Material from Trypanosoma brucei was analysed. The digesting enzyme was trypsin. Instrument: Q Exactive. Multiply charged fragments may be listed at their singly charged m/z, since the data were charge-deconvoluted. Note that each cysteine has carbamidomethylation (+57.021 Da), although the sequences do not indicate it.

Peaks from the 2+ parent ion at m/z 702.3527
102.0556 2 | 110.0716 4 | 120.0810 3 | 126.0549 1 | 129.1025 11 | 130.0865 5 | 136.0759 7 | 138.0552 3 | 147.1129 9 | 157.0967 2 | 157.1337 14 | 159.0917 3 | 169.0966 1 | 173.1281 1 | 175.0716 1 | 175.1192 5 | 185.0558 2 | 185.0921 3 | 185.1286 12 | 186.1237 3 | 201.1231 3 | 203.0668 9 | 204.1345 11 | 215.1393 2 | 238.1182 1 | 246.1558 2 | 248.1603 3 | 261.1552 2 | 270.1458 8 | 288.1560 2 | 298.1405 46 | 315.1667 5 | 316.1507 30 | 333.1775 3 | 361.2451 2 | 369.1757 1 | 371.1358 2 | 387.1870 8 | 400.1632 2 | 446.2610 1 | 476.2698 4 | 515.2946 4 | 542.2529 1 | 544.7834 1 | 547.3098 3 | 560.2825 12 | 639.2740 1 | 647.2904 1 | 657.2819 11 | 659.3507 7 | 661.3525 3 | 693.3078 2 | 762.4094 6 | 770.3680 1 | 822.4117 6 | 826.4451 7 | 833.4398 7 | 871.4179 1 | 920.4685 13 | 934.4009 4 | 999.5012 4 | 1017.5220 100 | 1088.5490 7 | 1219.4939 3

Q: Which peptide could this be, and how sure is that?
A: {"DSLAPSATNADITK": 0.99}

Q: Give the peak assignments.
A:
y10	1017.52
b3-H2O	298.14
b3	316.15
LA-CO internal	157.13
y9	920.47
LA internal	185.13
y1-H2O	129.10
y1	147.11
b2	203.07
b4	387.19
y8	833.44
y1-NH3	130.09
y4	476.27
PS internal	185.09
y2	248.16
y6	661.35
y5	547.31
SL internal	201.12
PS-CO internal	157.10
a3	288.16
b2-H2O	185.06
y3	361.25
IT internal	215.14
AP internal	169.10
a2	175.07
SL-CO internal	173.13
y11++	544.78
b4-H2O	369.18

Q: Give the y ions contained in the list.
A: y1, y2, y3, y4, y5, y6, y8, y9, y10 and y11.

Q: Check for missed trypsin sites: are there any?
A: No site was missed.

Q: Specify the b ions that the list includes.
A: b2, b3 and b4.

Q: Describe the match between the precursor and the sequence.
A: The deviation from the calculated m/z of 702.3543 is -2.2 ppm.